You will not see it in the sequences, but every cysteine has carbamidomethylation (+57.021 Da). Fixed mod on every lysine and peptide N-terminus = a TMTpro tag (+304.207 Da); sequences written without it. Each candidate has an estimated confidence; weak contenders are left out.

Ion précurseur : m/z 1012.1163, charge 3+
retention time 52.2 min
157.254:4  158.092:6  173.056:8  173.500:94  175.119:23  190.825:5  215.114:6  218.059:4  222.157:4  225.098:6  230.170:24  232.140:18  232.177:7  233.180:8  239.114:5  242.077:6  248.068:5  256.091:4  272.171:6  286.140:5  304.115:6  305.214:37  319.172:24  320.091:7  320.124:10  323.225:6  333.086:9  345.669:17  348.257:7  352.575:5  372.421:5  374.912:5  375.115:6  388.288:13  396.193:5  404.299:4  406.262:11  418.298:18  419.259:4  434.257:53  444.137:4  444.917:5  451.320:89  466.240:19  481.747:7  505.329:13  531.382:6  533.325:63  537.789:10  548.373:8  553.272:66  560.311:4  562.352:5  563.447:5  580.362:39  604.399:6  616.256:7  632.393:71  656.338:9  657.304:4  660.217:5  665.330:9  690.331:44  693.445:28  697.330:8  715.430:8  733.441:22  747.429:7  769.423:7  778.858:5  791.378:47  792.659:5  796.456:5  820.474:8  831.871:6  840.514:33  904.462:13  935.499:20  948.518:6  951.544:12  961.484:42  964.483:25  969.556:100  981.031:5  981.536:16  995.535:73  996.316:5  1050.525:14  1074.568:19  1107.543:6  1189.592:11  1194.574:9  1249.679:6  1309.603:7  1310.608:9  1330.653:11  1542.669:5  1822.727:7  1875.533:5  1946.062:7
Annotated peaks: 158.092 y1-17, 173.056 internal DG, 175.119 y1, 215.114 y2-17, 218.059 internal CG, 225.098 internal HS, 232.140 y2, 239.114 internal TH, 286.140 internal DLG, 304.115 internal TSD, 305.214 intact tag, 319.172 y3, 320.091 internal DGM(+15.99), 333.086 internal DCG, 345.669 y6(2+), 375.115 internal SDDG, 396.193 y7(2+), 406.262 a1, 434.257 b1, 466.240 y4, 505.329 a2, 533.325 b2, 537.789 y10(2+), 553.272 y5, 604.399 a3, 632.393 b3, 665.330 y13-64(2+), 690.331 y6, 697.330 y13(2+), 715.430 b4-18, 733.441 b4, 791.378 y7, 820.474 b5, 904.462 y8, 935.499 b6, 961.484 y9, 1050.525 b7, 1074.568 y10, 1107.543 b8, 1189.592 y11, 1194.574 b9, 1309.603 b10, 1310.608 b10 M+1
Proposed sequence: EVVTSDDGSDCGDGM(+15.99)DLGLTHSFSGR
Reliability: 0.99
Other candidates: nothing close
Modifications: oxidation on M15; Precursor mass error: +0.6 ppm; Explained intensity: 49%; Backbone bonds with an ion: 22 of 25; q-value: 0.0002; Stretches of unproven order: C11-D13, G14-M15

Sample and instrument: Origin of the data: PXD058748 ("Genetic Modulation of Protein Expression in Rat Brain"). Taxonomy: Rattus norvegicus. Proteins were subjected to digestion with trypsin. The spectra come from Orbitrap Fusion, and fragmentation was by HCD.